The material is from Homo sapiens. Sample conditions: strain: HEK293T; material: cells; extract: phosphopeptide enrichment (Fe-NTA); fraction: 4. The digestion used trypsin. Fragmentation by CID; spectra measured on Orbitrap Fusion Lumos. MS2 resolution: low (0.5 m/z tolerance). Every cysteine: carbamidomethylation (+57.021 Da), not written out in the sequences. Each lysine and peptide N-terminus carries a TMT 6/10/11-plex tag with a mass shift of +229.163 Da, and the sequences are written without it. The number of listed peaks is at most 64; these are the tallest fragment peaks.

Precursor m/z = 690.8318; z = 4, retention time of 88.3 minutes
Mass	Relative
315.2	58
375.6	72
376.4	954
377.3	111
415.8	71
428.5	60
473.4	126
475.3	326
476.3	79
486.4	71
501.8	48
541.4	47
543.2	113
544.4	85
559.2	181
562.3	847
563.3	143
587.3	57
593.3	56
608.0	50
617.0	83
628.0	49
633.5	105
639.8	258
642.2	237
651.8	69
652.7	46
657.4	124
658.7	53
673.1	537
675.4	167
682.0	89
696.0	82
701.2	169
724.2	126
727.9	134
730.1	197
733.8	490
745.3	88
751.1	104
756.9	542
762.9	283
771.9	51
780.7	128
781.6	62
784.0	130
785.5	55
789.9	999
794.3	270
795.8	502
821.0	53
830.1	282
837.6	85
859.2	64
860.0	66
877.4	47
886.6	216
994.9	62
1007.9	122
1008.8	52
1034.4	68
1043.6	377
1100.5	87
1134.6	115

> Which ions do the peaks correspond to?
y1 at 376.4, y2 at 475.3, y3 at 562.3, y4 at 675.4, y9^2 at 587.3, b4 at 486.4, b5 at 543.2, b13^2 at 730.1, b14^2 at 794.3, b15^2 at 830.1, b16^2 at 886.6, b19^2 at 1043.6, b11-H3PO4^2 at 559.2, b12-H3PO4^2 at 617.0, b14-H3PO4^2 at 745.3, b14-H2O^2 at 785.5, b15-H2O^2 at 821.0, b16-H3PO4^2 at 837.6, b16-H2O^2 at 877.4, b19-H2O^2 at 1034.4, b21-H2O^2 at 1134.6, b18^2 or y16^2 at 1007.9, y1 iso1 at 377.3, y2 iso1 at 476.3, y3 iso1 at 563.3

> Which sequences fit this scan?
AGGAGFGT[Phospho]DGDDQEAINEAISVK
How sure: confident

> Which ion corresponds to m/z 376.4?
It is y1 at m/z 376.4: the last residue (K), charge 1+.